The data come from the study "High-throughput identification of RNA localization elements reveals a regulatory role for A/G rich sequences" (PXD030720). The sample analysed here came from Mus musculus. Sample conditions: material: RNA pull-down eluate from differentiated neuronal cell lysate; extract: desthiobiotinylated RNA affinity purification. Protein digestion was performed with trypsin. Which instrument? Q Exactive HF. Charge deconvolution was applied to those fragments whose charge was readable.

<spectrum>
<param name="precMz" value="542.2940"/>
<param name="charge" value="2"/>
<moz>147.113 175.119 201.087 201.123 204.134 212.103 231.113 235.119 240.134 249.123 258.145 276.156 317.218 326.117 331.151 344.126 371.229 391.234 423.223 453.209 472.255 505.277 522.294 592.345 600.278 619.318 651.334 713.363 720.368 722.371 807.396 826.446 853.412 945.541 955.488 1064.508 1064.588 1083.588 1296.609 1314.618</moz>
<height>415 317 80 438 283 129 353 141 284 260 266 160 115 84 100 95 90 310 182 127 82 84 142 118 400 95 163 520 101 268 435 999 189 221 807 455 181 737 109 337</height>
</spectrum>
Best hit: KEILFYDR (99%)
PTMs: none
Theoretical neutral mass: 1082.5760 Da
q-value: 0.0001
From protein: RNA cytosine C(5)-methyltransferase NSUN2 (Nsun2, Q1HFZ0)
Taxon: Mus musculus
Order not shown by the fragments: Y6-D7
Fragment ions:
175.119: y1
453.209: y3
600.278: y4
713.363: y5
826.446: y6
955.488: y7
258.145: b2
371.229: b3
240.134: b2-H2O
1083.588: parent